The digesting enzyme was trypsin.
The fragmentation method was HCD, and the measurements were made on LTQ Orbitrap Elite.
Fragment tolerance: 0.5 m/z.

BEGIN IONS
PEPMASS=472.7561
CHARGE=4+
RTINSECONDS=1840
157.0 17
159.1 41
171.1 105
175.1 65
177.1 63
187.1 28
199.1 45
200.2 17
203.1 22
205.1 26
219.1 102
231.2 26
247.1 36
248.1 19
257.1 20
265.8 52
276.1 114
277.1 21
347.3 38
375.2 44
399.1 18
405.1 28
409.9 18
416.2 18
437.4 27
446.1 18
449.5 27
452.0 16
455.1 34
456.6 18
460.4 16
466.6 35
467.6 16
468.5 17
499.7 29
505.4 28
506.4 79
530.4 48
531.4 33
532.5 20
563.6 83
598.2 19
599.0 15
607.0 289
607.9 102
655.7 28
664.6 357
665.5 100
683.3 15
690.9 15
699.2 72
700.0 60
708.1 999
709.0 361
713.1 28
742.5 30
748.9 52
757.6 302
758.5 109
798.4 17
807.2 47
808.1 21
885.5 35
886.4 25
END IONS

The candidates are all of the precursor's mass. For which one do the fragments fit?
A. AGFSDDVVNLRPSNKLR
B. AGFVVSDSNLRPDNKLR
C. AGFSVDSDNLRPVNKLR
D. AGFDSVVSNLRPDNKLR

Result: B, AGFVVSDSNLRPDNKLR.

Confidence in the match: 0.99
Ions assigned:
708.1  y12^2
664.6  y11^2
757.6  y13^2
607.0  y10^2
276.1  b3
563.6  y9^2
506.4  y8^2
175.1  y1
530.4  y4
807.2  y14^2
375.2  b4
742.5  y6